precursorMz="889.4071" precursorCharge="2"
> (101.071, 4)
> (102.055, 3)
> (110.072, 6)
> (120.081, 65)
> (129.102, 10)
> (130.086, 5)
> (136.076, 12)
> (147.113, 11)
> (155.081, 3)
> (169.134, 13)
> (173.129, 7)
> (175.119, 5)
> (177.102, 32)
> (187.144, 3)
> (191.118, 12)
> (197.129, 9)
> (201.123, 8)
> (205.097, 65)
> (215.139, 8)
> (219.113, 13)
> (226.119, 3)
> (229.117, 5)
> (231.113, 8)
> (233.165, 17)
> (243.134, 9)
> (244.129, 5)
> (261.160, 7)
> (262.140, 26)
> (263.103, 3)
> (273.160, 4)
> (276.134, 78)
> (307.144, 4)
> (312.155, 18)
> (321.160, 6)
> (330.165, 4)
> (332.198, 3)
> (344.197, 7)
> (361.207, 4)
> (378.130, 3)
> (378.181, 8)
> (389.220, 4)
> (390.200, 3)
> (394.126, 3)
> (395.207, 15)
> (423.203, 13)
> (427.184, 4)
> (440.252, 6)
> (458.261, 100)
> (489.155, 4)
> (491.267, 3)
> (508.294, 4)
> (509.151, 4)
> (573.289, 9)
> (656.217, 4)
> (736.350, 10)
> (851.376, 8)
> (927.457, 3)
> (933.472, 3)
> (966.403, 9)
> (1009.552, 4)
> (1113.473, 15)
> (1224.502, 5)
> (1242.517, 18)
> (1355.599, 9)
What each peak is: 102.055 Imm-E, 120.081 Imm-F, 129.102 y1-H2O, 130.086 y1-NH3, 136.076 Imm-Y, 147.113 y1, 169.134 int(PV-CO), 177.102 a2, 191.118 int(FA-CO), 197.129 int(PV), 205.097 b2, 215.139 int(IE-CO), 219.113 int(FA), 233.165 int(FI-CO), 243.134 int(IE), 244.129 y2-H2O, 261.160 int(FI), 262.140 y2, 263.103 int(FD), 276.134 b3, 312.155 int(DPV), 332.198 int(AFI), 361.207 y3, 378.130 int(FDD), 390.200 int(FIE), 394.126 int(DDY), 395.207 a4, 423.203 b4, 427.184 int(DPVD), 440.252 y4-H2O, 458.261 y4, 509.151 int(DDYD), 573.289 y5, 736.350 y6, 851.376 y7, 966.403 y8, 1113.473 y9, 1224.502 y10-H2O, 1242.517 y10, 1355.599 y11
Call: GFAFIEFDDYDPVDK
Posterior probability: 90%
Mods: none; Molecular formula: C84H112N16O27; Precursor error: +6.4 ppm; Source protein: Heterogeneous nuclear ribonucleoprotein 87F (Hrb87F, P48810); Position in protein: 157-171; Protein's organism: Drosophila melanogaster; Order not fixed by the main ion series: G1-F2

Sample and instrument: Species: Drosophila melanogaster. Proteins were digested with trypsin. Setup: Q Exactive, HCD.